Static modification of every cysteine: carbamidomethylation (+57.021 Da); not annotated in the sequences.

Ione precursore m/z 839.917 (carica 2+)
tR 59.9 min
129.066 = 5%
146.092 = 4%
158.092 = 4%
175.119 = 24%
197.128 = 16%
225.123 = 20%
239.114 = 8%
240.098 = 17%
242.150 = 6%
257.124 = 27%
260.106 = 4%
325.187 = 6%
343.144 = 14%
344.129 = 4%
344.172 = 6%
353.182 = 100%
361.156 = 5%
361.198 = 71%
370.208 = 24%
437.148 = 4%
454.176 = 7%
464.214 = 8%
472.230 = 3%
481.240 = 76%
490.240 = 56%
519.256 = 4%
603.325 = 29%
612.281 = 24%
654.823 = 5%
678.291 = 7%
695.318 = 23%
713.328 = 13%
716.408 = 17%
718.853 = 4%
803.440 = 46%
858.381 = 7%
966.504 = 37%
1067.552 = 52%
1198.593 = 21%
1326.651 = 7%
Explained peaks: 158.092 y(1)-NH3; 175.119 y(1); 197.128 a(2); 225.123 b(2); 242.150 internal-LQ; 257.124 internal-QQ; 260.106 internal-QM; 325.187 a(3); 343.144 internal-QMT-H2O; 344.172 y(2)-NH3; 353.182 b(3); 361.156 internal-QMT; 361.198 y(2); 370.208 internal-LQQ; 464.214 b(4)-NH3; 472.230 y(3)-H2O; 481.240 b(4); 490.240 y(3); 603.325 y(4); 612.281 b(5); 654.823 y(10)-H2O^2+; 695.318 b(6)-H2O; 713.328 b(6); 716.408 y(5); 718.853 y(11)-H2O^2+; 803.440 y(6); 858.381 b(7)-H2O; 966.504 y(7); 1067.552 y(8); 1198.593 y(9); 1326.651 y(10)
Candidates, best first:
  (-17.03)-QLQQMTYSLIEWR, near certain
Modified residues: cyclisation to pyroglutamate on the N-terminus; Bond coverage: 11 of 12; From protein: Dedicator of cytokinesis protein 5 (DOCK5, Q9H7D0); Precursor neutral mass: 1677.819 Da; Order not shown by the fragments: Q1-L2

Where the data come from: Sampled organism(s): Homo sapiens. Proteins were subjected to digestion with trypsin. Peptides were fragmented with HCD.